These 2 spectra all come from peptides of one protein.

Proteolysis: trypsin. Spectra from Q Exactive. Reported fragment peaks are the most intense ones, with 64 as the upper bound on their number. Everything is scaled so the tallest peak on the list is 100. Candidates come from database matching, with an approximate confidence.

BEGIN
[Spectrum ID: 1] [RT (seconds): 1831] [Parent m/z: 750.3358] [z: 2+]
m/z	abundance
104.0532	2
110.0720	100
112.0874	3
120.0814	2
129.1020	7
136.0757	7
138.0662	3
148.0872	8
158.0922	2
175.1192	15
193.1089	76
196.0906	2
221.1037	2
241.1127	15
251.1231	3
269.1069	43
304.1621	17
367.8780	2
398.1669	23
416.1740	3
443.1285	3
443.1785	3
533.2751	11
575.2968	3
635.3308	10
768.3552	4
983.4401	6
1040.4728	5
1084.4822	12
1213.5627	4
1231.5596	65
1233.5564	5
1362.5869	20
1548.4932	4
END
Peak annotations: 110.0720 -> imm. H, 1231.5596 -> y10, 269.1069 -> b2, 398.1669 -> b3-H2O, 1362.5869 -> y11, 304.1621 -> y2, 241.1127 -> a2, 175.1192 -> y1, 1084.4822 -> y9, 136.0757 -> imm. Y, 983.4401 -> y8, 1213.5627 -> y10-H2O, 768.3552 -> y6, 416.1740 -> b3, 112.0874 -> imm. R-NH3, 120.0814 -> imm. F, 158.0922 -> y1-NH3, 104.0532 -> imm. M
Suggested sequence: HMFTNTATYEER
Confidence: secure
Alternative assignments: -

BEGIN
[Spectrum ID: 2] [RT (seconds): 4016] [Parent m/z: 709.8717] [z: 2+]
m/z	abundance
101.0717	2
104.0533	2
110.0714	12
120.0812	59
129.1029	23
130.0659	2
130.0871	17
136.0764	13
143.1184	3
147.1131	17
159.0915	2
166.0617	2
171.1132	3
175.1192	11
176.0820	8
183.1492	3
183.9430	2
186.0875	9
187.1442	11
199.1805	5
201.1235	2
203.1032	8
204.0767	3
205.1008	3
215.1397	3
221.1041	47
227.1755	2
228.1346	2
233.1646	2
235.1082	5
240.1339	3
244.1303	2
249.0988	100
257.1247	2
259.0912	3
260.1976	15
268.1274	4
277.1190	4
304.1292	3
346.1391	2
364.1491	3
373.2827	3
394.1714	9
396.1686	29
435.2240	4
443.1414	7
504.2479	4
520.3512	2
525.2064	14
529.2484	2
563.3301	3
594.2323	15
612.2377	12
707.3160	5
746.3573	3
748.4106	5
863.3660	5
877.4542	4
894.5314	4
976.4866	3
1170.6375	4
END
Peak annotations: 249.0988 -> b2, 120.0812 -> imm. F, 221.1041 -> a2, 396.1686 -> b3, 129.1029 -> y1-H2O, 130.0871 -> y1-NH3, 147.1131 -> y1, 594.2323 -> b5-H2O, 260.1976 -> y2, 525.2064 -> b4, 110.0714 -> imm. H, 612.2377 -> b5, 707.3160 -> b6-H2O, 199.1805 -> int(IL-CO), 235.1082 -> int(SF), 435.2240 -> int(ISSF), 277.1190 -> int(FE), 1170.6375 -> y10, 894.5314 -> y8, 364.1491 -> int(FES), 373.2827 -> y3, 520.3512 -> y4, 346.1391 -> int(FES-H2O), 227.1755 -> int(IL), 101.0717 -> imm. Q, 201.1235 -> int(SI)
Suggested sequence: (pyro)-QHFESISSFILK
Confidence: secure
Alternative assignments: -

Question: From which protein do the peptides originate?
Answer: Metalloprotease TldD/E C-terminal domain-containing protein (FUT82_12650, A0A0B7GWA9, Treponema phagedenis).

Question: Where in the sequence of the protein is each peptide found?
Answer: QHFESISSFILK (7-18), HMFTNTATYEER (414-425).

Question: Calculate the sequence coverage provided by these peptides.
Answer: Out of 444 residues, 24; that is 5%.